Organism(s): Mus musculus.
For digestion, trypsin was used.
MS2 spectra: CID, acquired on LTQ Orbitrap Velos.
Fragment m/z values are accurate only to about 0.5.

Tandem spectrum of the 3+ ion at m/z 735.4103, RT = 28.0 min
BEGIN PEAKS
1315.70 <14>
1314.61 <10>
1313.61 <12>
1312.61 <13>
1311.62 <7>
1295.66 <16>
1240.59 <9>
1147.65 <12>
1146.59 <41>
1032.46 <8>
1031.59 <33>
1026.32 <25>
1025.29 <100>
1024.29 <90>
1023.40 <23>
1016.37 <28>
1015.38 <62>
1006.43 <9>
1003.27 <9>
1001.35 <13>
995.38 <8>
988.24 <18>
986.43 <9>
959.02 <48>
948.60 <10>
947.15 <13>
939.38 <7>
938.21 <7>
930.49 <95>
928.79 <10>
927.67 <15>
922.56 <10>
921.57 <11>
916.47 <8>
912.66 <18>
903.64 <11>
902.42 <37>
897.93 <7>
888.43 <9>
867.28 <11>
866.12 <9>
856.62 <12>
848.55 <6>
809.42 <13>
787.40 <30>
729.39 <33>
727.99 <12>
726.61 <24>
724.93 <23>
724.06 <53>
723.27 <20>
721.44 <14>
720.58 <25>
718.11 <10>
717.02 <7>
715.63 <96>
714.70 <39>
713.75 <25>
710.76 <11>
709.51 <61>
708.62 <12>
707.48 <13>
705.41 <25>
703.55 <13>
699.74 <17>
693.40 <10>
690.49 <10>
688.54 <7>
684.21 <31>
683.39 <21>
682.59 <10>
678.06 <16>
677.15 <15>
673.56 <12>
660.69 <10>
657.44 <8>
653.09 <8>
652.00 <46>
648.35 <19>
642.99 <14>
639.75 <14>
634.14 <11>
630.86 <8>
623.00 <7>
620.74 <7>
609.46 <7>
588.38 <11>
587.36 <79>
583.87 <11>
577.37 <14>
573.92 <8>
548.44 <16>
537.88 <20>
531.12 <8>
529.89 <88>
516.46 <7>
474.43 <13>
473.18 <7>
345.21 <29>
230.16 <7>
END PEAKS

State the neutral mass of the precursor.
In daltons, 2203.209, from (m/z − 1.00728) × 3.

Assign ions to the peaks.
345.21 y3 | 516.46 b4 2+ | 529.89 y9 2+ | 573.92 b5 2+ | 620.74 b11 3+ | 652.00 y11 2+ or b6 2+ | 709.51 b7 2+ | 729.39 parent-H2O 3+ | 787.40 y7 | 809.42 b9 2+ or y13 2+ | 866.12 b10 2+ | 902.42 y8 | 921.57 b11-H2O 2+ | 930.49 b11 2+ | 959.02 b12 2+ | 1015.38 b13 2+ | 1031.59 b4 | 1032.46 b4 13C | 1146.59 b5 | 1147.65 b5 13C

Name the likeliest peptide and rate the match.
[TMT6plex]-K[TMT6plex]WEEDRDTVIEGLR
Confidence: 0.99
Not ruled out: n/a

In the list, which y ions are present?
y3, y7, y8 and y9.

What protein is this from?
1-acyl-sn-glycerol-3-phosphate acyltransferase gamma (Agpat3, Q9D517), residues 147 to 160.